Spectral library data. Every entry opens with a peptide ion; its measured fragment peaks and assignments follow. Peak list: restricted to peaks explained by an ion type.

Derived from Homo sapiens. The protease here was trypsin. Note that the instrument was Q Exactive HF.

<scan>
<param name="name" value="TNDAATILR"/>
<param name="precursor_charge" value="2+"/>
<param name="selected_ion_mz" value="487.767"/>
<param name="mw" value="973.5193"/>
<m_z>74.061 86.097 88.040 175.119 216.098 271.175 314.099 331.124 502.334 573.372 644.405 759.429</m_z>
<rel>47 76 28 80 45 24 19 32 81 100 58 42</rel>
<ion>"a1" "imm. L/I" "imm. D" "y1" "b2" "y2-17" "b3-17" "b3" "y4" "y5" "y6" "y7"</ion>
</scan>
Confidence: 99%

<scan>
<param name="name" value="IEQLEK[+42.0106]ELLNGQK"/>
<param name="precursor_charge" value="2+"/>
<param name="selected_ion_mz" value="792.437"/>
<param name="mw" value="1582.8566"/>
<m_z>126.092 129.103 147.113 215.139 243.135 353.178 371.193 446.238 559.316 672.401 801.440 971.553 1100.580 1213.701</m_z>
<rel>38 64 40 48 100 44 91 83 40 53 70 63 69 47</rel>
<ion>"imm. K(ac)-17" "y1-18" "y1" "a2" "b2" "b3-18" "b3" "y4" "y5" "y6" "y7" "y8" "y9" "y10"</ion>
</scan>
Confidence: 99%